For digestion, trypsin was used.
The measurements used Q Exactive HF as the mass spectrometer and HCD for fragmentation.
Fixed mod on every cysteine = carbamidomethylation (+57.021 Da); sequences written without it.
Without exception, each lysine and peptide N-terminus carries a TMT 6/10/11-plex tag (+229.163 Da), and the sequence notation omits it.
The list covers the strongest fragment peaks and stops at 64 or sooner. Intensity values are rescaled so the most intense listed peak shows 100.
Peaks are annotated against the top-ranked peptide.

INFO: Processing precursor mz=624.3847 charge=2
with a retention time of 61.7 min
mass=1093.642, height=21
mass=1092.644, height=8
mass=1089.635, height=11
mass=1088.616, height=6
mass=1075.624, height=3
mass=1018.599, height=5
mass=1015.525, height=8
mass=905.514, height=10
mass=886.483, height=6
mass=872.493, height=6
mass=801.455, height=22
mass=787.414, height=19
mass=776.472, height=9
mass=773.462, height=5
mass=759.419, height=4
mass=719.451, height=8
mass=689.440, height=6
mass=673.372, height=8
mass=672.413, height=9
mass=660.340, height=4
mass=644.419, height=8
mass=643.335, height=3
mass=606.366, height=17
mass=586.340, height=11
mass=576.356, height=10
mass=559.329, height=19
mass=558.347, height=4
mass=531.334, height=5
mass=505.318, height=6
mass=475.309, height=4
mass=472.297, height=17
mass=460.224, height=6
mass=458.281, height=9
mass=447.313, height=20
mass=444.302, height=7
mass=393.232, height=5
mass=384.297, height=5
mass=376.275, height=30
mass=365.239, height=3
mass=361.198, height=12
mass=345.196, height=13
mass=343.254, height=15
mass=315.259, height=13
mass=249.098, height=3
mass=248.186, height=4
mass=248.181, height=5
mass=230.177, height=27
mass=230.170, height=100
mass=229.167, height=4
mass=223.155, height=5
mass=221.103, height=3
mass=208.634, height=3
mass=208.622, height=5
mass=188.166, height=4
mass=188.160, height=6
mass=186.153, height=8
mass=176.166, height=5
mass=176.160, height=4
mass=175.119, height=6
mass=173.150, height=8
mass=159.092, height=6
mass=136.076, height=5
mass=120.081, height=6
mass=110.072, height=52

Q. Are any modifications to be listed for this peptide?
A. No, nothing to report.

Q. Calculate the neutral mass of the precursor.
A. 1246.755 Da; that is (m/z − 1.00728) times 2.

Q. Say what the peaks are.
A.
| m/z | ion |
|---|---|
| 376.275 | y1+ +K |
| 447.313 | y2+ +A |
| 576.356 | y3+ +E |
| 689.440 | y4+ +L |
| 776.472 | y5+ +S |
| 905.514 | y6+ +E |
| 343.254 | b1+ +L |
| 472.297 | b2+ +E |
| 559.329 | b3+ +S |
| 672.413 | b4+ +L |
| 801.455 | b5+ +E |
| 872.493 | b6+ +A |
| 558.347 | y3-H2O+ |
| 315.259 | a1+ |
| 444.302 | a2+ |
| 531.334 | a3+ |
| 644.419 | a4+ |
| 773.462 | a5+ |
| 230.170 | intact tag |

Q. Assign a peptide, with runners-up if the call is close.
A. LESLEAK (confidence 0.99)

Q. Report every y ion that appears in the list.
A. y1, y2, y3, y4, y5 and y6.

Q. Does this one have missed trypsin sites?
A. Count: 0.

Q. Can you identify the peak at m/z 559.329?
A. At m/z 559.329: b3+, corresponding to the first 3 residues (LES), charge 1+.

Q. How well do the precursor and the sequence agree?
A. Referenced to the computed m/z of 624.3842, the error is +0.8 ppm.